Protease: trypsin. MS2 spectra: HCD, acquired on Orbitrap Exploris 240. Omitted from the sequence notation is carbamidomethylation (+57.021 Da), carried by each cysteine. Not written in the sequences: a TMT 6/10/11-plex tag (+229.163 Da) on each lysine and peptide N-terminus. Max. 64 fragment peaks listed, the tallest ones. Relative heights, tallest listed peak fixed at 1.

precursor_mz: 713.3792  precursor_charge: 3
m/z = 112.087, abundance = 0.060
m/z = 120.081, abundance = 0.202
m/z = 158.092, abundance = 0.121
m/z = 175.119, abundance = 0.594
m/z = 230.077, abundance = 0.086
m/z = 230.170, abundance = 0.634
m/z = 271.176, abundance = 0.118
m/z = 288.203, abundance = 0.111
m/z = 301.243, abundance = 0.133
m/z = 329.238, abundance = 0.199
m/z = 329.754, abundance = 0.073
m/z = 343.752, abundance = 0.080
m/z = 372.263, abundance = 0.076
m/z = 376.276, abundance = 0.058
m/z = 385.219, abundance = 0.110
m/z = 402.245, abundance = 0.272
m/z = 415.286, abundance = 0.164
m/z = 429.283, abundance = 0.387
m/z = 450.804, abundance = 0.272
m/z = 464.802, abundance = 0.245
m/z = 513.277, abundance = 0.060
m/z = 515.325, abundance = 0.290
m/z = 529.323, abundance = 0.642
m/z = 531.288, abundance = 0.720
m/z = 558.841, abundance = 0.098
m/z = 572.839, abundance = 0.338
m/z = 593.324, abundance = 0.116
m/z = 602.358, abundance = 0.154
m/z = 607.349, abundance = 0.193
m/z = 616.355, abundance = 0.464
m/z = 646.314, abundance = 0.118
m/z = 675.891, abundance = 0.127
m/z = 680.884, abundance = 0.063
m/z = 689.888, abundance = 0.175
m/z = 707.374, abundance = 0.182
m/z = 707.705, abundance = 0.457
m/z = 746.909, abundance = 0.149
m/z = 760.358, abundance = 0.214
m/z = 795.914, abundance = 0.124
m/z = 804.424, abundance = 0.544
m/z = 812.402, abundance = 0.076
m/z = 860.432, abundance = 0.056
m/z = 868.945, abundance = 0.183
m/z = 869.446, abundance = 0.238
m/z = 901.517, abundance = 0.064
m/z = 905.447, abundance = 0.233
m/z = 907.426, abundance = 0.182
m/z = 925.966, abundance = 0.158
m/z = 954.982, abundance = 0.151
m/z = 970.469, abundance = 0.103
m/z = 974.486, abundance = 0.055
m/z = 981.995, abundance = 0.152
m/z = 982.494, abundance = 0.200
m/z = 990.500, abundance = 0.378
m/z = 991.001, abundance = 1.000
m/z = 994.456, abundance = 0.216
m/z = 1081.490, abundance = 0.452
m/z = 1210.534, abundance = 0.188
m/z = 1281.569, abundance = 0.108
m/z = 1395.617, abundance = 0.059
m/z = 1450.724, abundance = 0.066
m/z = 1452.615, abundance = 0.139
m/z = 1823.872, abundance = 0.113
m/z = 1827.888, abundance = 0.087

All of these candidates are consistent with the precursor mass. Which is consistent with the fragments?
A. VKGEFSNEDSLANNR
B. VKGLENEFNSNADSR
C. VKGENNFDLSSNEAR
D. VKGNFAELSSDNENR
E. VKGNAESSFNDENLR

Candidate E. Matched ions (b and y): 8 for A, 8 for B, 8 for C, 10 for D and 26 for E.

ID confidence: 99%
Fragment matches:
R-NH3 immonium	112.087
F immonium	120.081
y1-NH3	158.092
y1	175.119
int(ND)	230.077
whole tag	230.170
y2-NH3	271.176
y2	288.203
a1	301.243
b1	329.238
b2++	343.752
b3++	372.263
y3-NH3	385.219
y3	402.245
int(KG)	415.286
b4++	429.283
b5++	464.802
y4-H2O	513.277
b6++	529.323
y4	531.288
b7++	572.839
b8-H2O++	607.349
b8++	616.355
y5	646.314
b9-H2O++	680.884
b9++	689.888
precursor-H2O+++	707.374
precursor-NH3+++	707.705
b10++	746.909
y6	760.358
b11-NH3++	795.914
b11++	804.424
b12-NH3++	860.432
b12++	868.945
b12++ iso1	869.446
y14++	905.447
y7	907.426
b13++	925.966
y8	994.456
y9	1081.490
y10	1210.534
y11	1281.569
y12	1395.617